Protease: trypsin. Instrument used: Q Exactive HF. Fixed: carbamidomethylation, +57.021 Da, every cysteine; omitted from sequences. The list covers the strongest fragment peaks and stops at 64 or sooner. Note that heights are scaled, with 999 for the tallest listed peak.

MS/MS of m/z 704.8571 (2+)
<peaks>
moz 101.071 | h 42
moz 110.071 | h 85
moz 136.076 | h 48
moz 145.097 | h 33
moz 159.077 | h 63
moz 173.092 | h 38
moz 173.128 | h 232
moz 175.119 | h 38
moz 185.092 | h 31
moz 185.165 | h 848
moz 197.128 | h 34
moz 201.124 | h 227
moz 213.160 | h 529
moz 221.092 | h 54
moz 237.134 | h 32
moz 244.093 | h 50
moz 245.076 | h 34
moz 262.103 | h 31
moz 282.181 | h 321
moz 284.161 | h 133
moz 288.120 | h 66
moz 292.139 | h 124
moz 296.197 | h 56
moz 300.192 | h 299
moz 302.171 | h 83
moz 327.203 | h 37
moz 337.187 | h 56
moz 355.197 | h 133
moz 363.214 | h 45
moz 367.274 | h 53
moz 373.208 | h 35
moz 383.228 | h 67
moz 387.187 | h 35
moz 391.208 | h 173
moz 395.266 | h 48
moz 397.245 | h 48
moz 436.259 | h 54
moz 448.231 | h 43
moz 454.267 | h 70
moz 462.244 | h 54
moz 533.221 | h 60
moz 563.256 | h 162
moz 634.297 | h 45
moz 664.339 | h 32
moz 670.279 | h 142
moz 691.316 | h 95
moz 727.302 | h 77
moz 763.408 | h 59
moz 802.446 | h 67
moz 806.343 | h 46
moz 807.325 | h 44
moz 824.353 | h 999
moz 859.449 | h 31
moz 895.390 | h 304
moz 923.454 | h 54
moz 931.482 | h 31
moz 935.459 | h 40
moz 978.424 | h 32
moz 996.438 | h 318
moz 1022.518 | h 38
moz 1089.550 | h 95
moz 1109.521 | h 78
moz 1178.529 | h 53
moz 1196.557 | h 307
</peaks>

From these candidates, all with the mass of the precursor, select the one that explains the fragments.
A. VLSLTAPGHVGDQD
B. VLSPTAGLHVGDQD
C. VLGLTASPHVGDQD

A
A count of matched b and y ions gives 11 for A, 8 for B and 5 for C.

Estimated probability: 99%
Ions assigned: 101.07 = Q immonium | 110.07 = H immonium | 145.10 = int TA-CO | 173.09 = int TA | 173.13 = int LS-CO | 185.17 = a2 | 201.12 = int LS | 213.16 = b2 | 237.13 = int HV | 244.09 = y2-H2O | 245.08 = y2-NH3 | 262.10 = y2 | 282.18 = b3-H2O | 284.16 = int SLT-H2O | 292.14 = int PGH | 300.19 = b3 | 302.17 = int SLT | 373.21 = int SLTA | 383.23 = int LTAP | 391.21 = int PGHV | 395.27 = b4-H2O | 448.23 = int PGHVG | 533.22 = y5 | 563.26 = int PGHVGD | 670.28 = y6 | 727.30 = y7 | 806.34 = y8-H2O | 807.33 = y8-NH3 | 824.35 = y8 | 895.39 = y9 | 978.42 = y10-H2O | 996.44 = y10 | 1109.52 = y11 | 1196.56 = y12